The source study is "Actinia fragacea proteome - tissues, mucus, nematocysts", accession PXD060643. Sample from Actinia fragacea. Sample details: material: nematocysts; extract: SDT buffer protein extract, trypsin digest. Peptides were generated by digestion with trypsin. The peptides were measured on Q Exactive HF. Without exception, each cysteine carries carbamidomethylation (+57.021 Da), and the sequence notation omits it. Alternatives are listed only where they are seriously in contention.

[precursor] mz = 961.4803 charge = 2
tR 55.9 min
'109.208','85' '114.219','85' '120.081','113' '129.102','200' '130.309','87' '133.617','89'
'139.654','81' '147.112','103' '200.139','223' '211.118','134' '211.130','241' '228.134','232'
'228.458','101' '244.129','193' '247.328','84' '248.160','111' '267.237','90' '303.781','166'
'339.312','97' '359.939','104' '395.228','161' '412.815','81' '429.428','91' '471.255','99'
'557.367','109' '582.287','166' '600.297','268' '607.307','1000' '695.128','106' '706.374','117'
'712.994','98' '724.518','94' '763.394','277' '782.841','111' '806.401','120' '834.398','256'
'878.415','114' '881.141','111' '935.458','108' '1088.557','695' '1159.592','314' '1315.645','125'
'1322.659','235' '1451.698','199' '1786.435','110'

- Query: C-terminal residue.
  That is lysine (K).

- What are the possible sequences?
  1. NLDKEYAPIDGVPDFTK (high, 99%)

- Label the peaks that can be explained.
  y1 +K at 147.112; y2 +T at 248.160; y3 +F at 395.228; y5 +PD at 607.307; y6 +V at 706.374; y7 +G at 763.394; y8 +D at 878.415; y10 +PI at 1088.557; y11 +A at 1159.592; y12 +Y at 1322.659; y13 +E at 1451.698; b2 +NL at 228.134; b4 +DK at 471.255; b5 +E at 600.297; b7 +YA at 834.398; b12 at 1315.645; y1-H2O at 129.102; b5-H2O at 582.287; a2 at 200.139; a7 at 806.401; int(DK) at 244.129; imm. F at 120.081

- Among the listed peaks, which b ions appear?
  b2, b4, b5, b7 and b12.

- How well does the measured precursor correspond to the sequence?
  The calculated value is m/z 961.4807, and the resulting error is -0.4 ppm.